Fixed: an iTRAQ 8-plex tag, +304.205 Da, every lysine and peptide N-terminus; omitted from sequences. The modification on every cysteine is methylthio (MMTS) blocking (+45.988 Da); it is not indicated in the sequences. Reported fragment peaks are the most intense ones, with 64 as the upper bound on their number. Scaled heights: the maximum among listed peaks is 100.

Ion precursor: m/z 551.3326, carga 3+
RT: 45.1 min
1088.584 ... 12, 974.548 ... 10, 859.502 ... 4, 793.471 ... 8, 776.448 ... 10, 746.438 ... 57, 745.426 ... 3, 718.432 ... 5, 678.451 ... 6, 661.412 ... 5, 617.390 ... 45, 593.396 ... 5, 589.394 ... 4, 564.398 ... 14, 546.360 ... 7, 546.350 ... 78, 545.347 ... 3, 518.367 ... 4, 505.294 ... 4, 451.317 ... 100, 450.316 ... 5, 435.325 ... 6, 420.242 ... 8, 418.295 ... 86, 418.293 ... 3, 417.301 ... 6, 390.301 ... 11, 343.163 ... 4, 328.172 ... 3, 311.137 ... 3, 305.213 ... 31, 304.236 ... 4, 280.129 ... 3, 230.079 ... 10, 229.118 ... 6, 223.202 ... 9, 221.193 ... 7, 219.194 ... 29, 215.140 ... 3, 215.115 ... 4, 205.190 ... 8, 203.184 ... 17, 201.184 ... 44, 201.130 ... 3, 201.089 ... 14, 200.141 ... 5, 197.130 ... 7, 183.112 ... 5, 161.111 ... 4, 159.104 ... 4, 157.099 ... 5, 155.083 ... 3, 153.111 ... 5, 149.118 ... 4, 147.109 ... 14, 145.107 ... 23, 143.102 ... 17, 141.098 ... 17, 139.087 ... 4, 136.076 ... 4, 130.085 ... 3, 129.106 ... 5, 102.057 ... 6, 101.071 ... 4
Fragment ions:
451.317  y_1 +K
564.398  y_2 +I
678.451  y_3 +N
793.471  y_4 +D
418.295  b_1 +L
546.360  b_2 +Q
617.390  b_3 +A
746.438  b_4 +E
974.548  b_6 +ID
1088.584  b_7 +N
661.412  y_3-NH3
776.448  y_4-NH3
390.301  a_1
518.367  a_2
589.394  a_3
201.089  AE internal
229.118  ID internal
230.079  DN internal
343.163  IDN internal
101.071  imm Q
305.213  tag ion
Peptide candidates:
* LQAEIDNIK	almost certain
Share of listed intensity explained: 53%; Bond coverage: 8 of 8; Protein match: Keratin, type II cytoskeletal 7 (KRT7, P08729); Residues: 318-326; Protein's organism: Homo sapiens; Order not shown by the fragments: none

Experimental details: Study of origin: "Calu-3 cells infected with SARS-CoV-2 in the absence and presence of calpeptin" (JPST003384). Derived from Homo sapiens. The sample: strain: Calu-3; material: cells. The digest was prepared with trypsin. The data come from TripleTOF 5600.